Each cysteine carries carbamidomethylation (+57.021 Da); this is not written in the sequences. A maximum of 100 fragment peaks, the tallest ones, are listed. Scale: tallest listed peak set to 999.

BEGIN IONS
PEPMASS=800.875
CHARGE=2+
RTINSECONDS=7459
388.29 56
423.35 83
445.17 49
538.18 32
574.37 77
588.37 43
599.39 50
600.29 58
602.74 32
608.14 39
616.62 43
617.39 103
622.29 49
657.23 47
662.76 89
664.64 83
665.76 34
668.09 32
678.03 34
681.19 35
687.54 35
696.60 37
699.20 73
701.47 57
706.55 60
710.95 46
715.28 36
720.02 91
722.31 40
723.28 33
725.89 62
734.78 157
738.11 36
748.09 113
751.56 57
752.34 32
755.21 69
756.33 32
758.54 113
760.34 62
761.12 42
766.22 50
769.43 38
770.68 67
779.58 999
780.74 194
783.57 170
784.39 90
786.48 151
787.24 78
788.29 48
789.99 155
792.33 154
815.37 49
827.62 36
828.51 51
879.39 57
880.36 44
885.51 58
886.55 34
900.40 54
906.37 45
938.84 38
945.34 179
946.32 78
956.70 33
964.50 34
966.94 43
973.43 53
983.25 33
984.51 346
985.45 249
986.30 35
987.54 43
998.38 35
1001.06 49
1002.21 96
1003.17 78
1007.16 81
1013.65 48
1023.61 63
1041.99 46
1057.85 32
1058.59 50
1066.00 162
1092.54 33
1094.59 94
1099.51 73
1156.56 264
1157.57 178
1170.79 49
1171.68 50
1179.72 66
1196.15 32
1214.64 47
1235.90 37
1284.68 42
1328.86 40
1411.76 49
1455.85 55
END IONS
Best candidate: (+43.01)-SWKGDPWYDYLK
Est. probability: 35%
Close rivals: something else (prob. 65%)
Peak labels: 423.35 -> y3 | 538.18 -> y4 | 701.47 -> y5 | 984.51 -> y7 | 1099.51 -> y8 | 1156.56 -> y9 | 1284.68 -> y10 | 445.17 -> b3 | 617.39 -> b5 | 900.40 -> b7 | 599.39 -> b5-18 | 600.29 -> b5-17 | 985.45 -> y7 13C | 1157.57 -> y9 13C

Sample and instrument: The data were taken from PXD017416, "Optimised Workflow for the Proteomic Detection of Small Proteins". The material is from Bacillus subtilis subsp. subtilis str. 168. The sample: strain: 168 trp+; material: cells; extract: Lys-C digest; method: LTQ Orbitrap Elite, CID. The data were collected using CID fragmentation. Expect fragment mass errors of up to 0.5 m/z.